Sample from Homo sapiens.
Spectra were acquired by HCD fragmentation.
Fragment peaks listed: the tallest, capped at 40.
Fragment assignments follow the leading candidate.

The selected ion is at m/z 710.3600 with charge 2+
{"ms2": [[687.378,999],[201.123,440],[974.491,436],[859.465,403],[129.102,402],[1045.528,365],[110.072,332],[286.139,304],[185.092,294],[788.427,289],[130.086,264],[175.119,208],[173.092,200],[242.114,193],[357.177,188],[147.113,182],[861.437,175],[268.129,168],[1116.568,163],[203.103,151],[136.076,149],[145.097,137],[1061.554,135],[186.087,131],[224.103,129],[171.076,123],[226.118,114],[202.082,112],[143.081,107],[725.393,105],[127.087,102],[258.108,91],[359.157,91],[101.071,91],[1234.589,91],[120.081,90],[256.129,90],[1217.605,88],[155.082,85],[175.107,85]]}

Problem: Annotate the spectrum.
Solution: 175.119 y1; 687.378 y7; 788.427 y8; 859.465 y9; 974.491 y10; 1045.528 y11; 1116.568 y12; 1217.605 y13; 203.103 b2; 185.092 b2-H2O; 286.139 b3-H2O; 357.177 b4-H2O; 175.107 a2; 143.081 int AA; 145.097 int TA-CO; 155.082 int TA-H2O; 173.092 int TA; 201.123 int SL; 224.103 int PSG-H2O; 242.114 int PSG; 258.108 int AAD; 359.157 int TAAD

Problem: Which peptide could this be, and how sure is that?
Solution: TTTAADATPSGSLAR
Match probability: 99%

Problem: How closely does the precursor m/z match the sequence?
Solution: From the calculated m/z, 710.3573, an error of +3.7 ppm follows.

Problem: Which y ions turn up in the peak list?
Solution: y1, y7, y8, y9, y10, y11, y12 and y13.

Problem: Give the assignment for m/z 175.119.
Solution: The peak at m/z 175.119 is assigned to y1, which represents the last residue (R), charge 1+.